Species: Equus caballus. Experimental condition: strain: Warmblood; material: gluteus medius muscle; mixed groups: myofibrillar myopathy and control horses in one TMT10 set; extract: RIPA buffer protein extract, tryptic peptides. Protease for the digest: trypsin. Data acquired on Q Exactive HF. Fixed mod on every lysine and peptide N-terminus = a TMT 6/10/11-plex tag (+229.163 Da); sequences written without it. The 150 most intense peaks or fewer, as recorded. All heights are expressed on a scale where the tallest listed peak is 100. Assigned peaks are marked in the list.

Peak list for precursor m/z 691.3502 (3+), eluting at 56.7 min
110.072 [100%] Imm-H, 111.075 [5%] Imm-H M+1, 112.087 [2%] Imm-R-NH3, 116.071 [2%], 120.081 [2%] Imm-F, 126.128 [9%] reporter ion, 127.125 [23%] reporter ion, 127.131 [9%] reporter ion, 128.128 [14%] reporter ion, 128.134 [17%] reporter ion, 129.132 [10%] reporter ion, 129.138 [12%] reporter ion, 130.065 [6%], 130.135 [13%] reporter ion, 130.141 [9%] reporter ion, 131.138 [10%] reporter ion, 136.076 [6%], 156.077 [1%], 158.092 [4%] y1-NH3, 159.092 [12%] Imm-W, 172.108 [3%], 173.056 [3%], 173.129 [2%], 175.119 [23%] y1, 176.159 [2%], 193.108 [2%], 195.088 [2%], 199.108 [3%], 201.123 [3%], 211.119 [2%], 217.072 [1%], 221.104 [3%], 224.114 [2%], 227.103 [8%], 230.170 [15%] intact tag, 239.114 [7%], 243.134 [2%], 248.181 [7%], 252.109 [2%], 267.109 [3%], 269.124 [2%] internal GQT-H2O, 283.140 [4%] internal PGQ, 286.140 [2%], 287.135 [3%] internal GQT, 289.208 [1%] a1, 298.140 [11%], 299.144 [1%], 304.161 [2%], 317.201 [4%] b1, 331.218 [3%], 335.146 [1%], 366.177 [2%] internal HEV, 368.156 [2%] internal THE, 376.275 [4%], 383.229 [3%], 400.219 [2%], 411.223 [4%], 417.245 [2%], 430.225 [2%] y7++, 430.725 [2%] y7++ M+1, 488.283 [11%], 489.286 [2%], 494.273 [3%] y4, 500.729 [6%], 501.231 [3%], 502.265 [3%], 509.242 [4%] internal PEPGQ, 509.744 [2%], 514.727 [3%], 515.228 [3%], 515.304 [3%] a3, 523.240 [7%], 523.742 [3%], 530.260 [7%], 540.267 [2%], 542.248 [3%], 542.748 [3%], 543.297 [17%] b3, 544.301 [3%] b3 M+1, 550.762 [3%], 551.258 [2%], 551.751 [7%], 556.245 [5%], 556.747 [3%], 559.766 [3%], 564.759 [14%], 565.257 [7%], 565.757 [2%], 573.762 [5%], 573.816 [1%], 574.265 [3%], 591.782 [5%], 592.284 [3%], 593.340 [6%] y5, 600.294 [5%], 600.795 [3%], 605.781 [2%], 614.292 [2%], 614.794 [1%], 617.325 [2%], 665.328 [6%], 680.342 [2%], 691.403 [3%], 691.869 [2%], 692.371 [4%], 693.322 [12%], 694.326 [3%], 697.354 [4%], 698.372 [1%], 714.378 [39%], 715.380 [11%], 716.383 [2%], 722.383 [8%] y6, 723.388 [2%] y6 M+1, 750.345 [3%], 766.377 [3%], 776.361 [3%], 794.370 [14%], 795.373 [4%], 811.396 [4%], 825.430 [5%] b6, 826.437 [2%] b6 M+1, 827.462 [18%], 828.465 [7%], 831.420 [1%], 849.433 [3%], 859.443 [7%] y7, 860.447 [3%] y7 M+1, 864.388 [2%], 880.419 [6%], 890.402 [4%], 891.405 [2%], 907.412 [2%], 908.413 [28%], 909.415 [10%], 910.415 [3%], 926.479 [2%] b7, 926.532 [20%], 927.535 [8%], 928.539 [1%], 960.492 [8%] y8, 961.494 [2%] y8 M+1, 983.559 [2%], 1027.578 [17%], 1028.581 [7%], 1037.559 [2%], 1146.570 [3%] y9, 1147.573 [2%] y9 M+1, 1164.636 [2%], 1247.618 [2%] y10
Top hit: SPEPGQTWTHEVFTAR (confident, 99%)
PTMs: only the fixed ones
Mass error: -1.8 ppm
Explained intensity: 44%
Bond coverage: 10 of 15
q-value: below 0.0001
Species: Equus caballus
Precursor neutral mass: 2071.029 Da
Order not fixed by the main ion series: P2-E3, P4-Q6, F13-A15